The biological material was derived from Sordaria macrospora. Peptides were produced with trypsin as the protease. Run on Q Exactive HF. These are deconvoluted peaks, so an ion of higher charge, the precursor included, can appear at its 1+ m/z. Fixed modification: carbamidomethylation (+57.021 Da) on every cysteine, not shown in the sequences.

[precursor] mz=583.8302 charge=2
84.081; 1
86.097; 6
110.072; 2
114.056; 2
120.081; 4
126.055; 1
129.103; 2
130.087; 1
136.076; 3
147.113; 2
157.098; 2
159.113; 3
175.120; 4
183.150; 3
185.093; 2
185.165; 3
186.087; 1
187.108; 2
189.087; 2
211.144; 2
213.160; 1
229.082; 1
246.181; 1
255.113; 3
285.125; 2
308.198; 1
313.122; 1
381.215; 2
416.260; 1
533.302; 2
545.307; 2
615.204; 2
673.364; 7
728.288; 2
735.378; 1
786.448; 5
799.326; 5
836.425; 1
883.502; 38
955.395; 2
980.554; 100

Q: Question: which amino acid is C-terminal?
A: That is arginine (R).

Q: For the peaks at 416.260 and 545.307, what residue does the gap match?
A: Between the peaks lies a gap of 129.047, matching glutamate (E), for which the residue mass is 129.043.

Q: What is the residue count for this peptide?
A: Residues: 10.

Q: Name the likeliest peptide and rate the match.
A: {"VSPPIQEQLR": "99%"}

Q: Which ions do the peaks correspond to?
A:
L/I immonium 86.10
SP-CO internal 157.10
a2 159.11
y1 175.12
PI-CO internal 183.15
SP internal 185.09
b2 187.11
PI internal 211.14
PPI internal 308.20
b4 381.22
y3 416.26
y4 545.31
y5 673.36
y6 786.45
y7 883.50
y8 980.55

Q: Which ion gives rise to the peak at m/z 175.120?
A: Identity of m/z 175.120: y1 - the last residue (R), charge 1+.

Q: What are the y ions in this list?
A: y1, y3, y4, y5, y6, y7 and y8.

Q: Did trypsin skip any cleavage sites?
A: No.

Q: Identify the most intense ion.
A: m/z 980.554 = y8; the last 8 residues (PPIQEQLR), charge 1+.